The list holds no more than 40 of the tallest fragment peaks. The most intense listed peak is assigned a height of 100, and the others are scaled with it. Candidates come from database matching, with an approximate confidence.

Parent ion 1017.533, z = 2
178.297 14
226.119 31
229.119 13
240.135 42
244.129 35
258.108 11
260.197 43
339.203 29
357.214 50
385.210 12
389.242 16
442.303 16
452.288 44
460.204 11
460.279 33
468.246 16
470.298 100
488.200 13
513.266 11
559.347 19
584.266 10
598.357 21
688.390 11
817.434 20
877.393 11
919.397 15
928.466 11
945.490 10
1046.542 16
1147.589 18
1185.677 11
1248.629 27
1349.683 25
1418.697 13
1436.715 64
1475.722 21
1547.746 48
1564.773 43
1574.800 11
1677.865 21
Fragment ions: 260.20 = y2; 389.24 = y3; 460.28 = y4; 559.35 = y5; 688.39 = y6; 817.43 = y7; 945.49 = y8; 1046.54 = y9; 1147.59 = y10; 1248.63 = y11; 1349.68 = y12; 1436.72 = y13; 1564.77 = y14; 1677.87 = y15; 229.12 = b2; 357.21 = b3; 470.30 = b4; 598.36 = b5; 1475.72 = b13; 1574.80 = b14; 928.47 = y8-NH3; 1418.70 = y13-H2O; 1547.75 = y14-NH3; 339.20 = b3-H2O; 452.29 = b4-H2O; 442.30 = a4; 244.13 = int DK; 258.11 = int QE; 460.20 = int TTQE; 488.20 = int TQEE
Rank 1: LDKIQSTTTTQEEVAEKL
Conf.: 99%
Other contenders: none
Molecular formula: C86H148N22O34; Calculated mass: 2033.0528 Da; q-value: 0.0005; Protein match: WD_REPEATS_REGION domain-containing protein (CELE_T02H6.1, A9D0C6); Position in protein: 90-107; Species: Caenorhabditis elegans; Precursor neutral mass: 2033.051 Da

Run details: In terms of species, the sample is from Caenorhabditis elegans. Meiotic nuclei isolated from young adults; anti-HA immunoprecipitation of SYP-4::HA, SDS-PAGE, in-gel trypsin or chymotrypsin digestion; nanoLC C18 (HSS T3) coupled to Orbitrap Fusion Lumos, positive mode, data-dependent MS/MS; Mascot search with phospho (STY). Conditions of this sample: strain: syp-4::ha(ie29); gfp::cosa-1(meIs8); genotype: HA-tagged SYP-4, GFP-tagged COSA-1; material: meiotic nuclei from germline; time: young adult (48 hours after L1); medium: peptone-enriched nematode growth medium with E. coli OP50; treatment: bait: anti-HA antibody (SYP-4::HA); extract: anti-HA immunoprecipitation, in-gel digestion. Digestion enzyme: chymotrypsin.